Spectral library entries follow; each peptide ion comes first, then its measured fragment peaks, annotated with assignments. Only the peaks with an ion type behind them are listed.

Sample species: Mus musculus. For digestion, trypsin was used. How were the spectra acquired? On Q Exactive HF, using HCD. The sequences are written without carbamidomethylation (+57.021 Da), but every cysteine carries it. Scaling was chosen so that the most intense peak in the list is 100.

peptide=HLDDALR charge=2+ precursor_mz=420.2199
157.107 2 y1-18
157.133 3 int. AL-28
158.091 9 y1-17
175.118 47 y1
185.128 3 int. AL
223.154 75 a2
231.060 2 int. DD
251.149 42 b2
271.174 10 y2-17
288.202 7 y2
302.097 8 int. DDA
342.211 3 y3-17
344.143 3 int. LDD
348.164 6 b3-18
359.238 54 y3
366.175 3 b3
411.215 5 precursor-18^2
415.181 6 int. LDDA
457.239 2 y4-17
474.265 38 y4
481.202 7 b4
524.243 3 a5
552.241 9 b5
571.279 3 y5-18
572.266 4 y5-17
589.291 95 y5
665.323 3 b6
684.365 3 y6-18
702.375 100 y6
Confidence: very strong, 99%